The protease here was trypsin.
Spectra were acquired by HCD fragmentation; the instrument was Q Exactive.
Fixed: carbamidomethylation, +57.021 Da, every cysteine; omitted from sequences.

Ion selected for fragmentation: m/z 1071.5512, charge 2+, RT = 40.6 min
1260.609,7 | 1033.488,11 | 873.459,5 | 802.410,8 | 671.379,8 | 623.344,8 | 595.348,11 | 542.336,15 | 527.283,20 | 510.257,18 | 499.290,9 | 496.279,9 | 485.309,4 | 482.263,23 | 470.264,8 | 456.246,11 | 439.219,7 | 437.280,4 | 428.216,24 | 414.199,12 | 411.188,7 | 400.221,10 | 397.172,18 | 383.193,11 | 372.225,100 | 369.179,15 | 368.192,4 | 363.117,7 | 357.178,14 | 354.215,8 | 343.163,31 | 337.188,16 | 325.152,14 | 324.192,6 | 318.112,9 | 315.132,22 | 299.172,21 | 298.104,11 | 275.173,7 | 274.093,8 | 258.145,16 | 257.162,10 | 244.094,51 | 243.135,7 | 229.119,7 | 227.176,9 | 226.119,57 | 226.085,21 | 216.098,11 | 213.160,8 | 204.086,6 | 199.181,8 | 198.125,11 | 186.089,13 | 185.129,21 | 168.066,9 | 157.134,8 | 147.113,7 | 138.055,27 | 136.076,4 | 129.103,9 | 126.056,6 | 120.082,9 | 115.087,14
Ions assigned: y1 at 147.11, y2 at 275.17, y3 at 372.23, y4 at 485.31, y5 at 542.34, y6 at 671.38, y7 at 802.41, y8 at 873.46, y9 at 1033.49, y11 at 1260.61, b2 at 185.13, b3 at 299.17, b4 at 428.22, b5 at 527.28, y1-H2O at 129.10, y2-H2O at 257.16, y2-NH3 at 258.15, y3-H2O at 354.22, b4-NH3 at 411.19, b5-NH3 at 510.26, b6-NH3 at 623.34, a2 at 157.13, a4 at 400.22, a5 at 499.29, ANE internal at 315.13, MEG internal at 318.11, NEV-H2O internal at 325.15, NEV internal at 343.16, LEN internal at 357.18, CAM internal at 363.12, ANEV internal at 414.20, NEVL internal at 456.25, LLEN internal at 470.26
Candidates:
1) LANEVLLENICAMEGLPQK [0.99]
Mods: only the fixed ones
Monoisotopic mass: 2141.0861 Da
Mass error: +0.8 ppm
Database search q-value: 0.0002